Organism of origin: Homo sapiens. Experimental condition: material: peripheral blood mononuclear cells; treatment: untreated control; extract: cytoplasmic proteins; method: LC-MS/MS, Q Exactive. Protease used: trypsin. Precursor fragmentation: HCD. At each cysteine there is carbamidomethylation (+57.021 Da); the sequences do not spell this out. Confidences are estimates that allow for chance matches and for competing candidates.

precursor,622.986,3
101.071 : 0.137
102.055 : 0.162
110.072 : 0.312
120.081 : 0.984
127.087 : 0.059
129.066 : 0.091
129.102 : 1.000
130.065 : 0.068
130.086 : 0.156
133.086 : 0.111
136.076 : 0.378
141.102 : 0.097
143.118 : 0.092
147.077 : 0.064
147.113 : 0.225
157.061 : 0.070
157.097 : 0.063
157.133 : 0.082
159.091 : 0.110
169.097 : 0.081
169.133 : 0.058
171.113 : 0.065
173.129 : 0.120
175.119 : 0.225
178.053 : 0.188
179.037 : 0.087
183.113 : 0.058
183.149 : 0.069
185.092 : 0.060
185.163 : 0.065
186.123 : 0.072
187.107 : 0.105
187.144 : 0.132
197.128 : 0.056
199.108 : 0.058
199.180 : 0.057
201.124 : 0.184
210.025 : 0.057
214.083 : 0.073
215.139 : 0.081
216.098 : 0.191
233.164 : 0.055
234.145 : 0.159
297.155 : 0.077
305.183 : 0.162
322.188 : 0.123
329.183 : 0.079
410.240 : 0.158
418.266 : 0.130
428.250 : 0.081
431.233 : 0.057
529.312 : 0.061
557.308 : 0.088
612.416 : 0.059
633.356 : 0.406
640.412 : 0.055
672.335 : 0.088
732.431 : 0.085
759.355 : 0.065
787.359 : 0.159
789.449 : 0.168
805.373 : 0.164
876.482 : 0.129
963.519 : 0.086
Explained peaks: 101.071 = immonium Q; 102.055 = a1; 120.081 = immonium F; 129.102 = y1-H2O; 130.086 = y1-NH3; 147.113 = y1; 157.097 = internal GV; 169.097 = internal VS-H2O; 186.123 = internal GK; 187.107 = internal VS; 201.124 = y4-NH3 2+; 216.098 = internal SQ; 234.145 = y2; 297.155 = b3-H2O; 305.183 = y3; 329.183 = internal SQL; 410.240 = b4-H2O; 418.266 = y4; 428.250 = b4; 557.308 = b5-H2O; 633.356 = y6; 672.335 = b6-H2O; 732.431 = y7; 787.359 = b7-H2O; 789.449 = y8; 805.373 = b7; 876.482 = y9; 963.519 = y10
Proposed peptides:
#1 EGKIFDDVSSGVSQLASK: 0.99
Modifications: none
Calculated mass: 1865.9371 Da
Backbone bonds with an ion: 11 of 17
Organism: Homo sapiens
Observed mass: 1865.936 Da
Stretches of unproven order: E1-I4, F5-D7, S13-Q14